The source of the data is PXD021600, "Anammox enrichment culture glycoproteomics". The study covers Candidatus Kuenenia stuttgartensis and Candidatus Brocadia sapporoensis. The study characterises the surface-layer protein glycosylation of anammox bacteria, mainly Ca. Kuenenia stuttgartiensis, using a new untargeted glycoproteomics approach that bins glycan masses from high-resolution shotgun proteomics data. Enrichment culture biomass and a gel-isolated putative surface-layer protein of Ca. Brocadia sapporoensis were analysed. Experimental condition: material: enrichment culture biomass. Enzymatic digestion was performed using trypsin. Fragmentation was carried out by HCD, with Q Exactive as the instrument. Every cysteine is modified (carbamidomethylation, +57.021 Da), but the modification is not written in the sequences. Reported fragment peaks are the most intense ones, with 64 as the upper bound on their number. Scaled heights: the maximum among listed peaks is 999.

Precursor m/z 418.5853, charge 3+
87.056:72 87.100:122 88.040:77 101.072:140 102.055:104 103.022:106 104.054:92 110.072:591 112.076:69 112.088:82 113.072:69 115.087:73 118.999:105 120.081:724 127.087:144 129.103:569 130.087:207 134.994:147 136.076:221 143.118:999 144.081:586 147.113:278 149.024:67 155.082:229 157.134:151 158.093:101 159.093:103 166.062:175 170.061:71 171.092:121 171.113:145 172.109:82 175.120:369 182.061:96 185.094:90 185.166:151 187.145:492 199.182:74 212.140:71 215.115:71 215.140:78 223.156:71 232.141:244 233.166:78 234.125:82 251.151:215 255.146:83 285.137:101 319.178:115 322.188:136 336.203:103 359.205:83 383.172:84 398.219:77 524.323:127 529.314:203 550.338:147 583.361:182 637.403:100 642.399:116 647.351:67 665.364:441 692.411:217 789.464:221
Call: TIIHFIGISPR
Match probability: 99%
Mods: none
Molecular formula: C59H96N16O14
Theoretical neutral mass: 1252.7292 Da
Backbone bonds with an ion: 6 of 10
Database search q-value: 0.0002
Measured neutral mass: 1252.734 Da
Residues the ladder does not order: T1-I2, I3-H4, G7-I8, S9-P10
Peak identities: 175.120 [y1] | 359.205 [y3] | 529.314 [y5] | 642.399 [y6] | 789.464 [y7] | 215.140 [b2] | 158.093 [y1-NH3] | 255.146 [y2-NH3] | 187.145 [a2] | 398.219 [int(IHF)] | 110.072 [Imm-H] | 112.088 [Imm-R-NH3] | 120.081 [Imm-F]